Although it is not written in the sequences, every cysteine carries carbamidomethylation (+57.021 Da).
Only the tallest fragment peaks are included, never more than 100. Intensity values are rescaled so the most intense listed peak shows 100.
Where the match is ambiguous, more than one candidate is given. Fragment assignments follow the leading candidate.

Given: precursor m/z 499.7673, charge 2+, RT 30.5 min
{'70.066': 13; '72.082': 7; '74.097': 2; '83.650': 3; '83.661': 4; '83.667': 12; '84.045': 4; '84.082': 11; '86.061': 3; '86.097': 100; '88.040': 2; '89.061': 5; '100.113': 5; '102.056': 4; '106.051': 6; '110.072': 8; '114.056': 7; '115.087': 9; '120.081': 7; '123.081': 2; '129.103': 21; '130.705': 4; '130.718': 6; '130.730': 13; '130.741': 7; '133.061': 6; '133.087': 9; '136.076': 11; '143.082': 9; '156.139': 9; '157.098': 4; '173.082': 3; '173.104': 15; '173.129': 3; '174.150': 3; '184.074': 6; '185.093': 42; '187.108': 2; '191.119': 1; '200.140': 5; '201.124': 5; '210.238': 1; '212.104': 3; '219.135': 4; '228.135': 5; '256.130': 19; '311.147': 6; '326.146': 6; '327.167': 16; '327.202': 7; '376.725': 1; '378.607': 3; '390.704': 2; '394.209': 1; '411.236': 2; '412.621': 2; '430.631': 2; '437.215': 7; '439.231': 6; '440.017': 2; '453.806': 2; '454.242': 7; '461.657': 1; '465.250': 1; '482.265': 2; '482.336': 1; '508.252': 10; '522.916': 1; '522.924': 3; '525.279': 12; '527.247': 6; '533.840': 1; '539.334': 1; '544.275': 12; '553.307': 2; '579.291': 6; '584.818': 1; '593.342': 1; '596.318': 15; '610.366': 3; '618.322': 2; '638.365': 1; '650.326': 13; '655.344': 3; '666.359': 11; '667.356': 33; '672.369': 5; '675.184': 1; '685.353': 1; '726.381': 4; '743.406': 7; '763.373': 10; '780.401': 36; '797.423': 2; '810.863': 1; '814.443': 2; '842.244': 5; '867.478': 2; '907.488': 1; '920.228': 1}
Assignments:
| m/z | ion |
|---|---|
| 106.051 | y1 |
| 219.135 | y2 |
| 544.275 | y5 |
| 672.369 | y6 |
| 743.406 | y7 |
| 814.443 | y8 |
| 114.056 | b1 |
| 185.093 | b2 |
| 256.130 | b3 |
| 327.167 | b4 |
| 228.135 | b5^2+ |
| 666.359 | b7 |
| 780.401 | b8 |
| 390.704 | b8^2+ |
| 88.040 | y1-18 |
| 201.124 | y2-18 |
| 527.247 | y5-17 |
| 655.344 | y6-17 |
| 726.381 | y7-17 |
| 797.423 | y8-17 |
| 867.478 | y9-18 |
| 763.373 | b8-17 |
| 86.061 | a1 |
| 157.098 | a2 |
| 638.365 | a7 |
| 115.087 | internal-AA-28 |
| 143.082 | internal-AA |
| 200.140 | internal-AK |
| 212.104 | internal-PN |
| 326.146 | internal-PNN |
| 411.236 | internal-AKPN |
| 439.231 | internal-PNNL |
| 454.242 | internal-KPNN |
| 70.066 | Imm-P |
| 84.082 | Imm-K-17 |
| 86.097 | Imm-L/I |
Putative peptide: [+42.0106]-AAAAKPNNLS
Confidence: confident, 99%
Modifications: acetylation on the N-terminus
Formula: C42H71N13O15
Monoisotopic mass: 997.5193 Da
Bond coverage: 8 of 9
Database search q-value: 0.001
Source protein: Sorbitol dehydrogenase (SORD, Q00796)
Neutral mass: 997.520 Da
Stretches of unproven order: P6-N7

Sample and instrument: Organism: Homo sapiens. Conditions of this sample: strain: Fibro-iPSC; material: cells; treatment: untreated; extract: MHC class I immunoprecipitation (W6/32). Keep in mind that nobody digested this sample with a protease before measuring it. Data were collected on Q Exactive HF.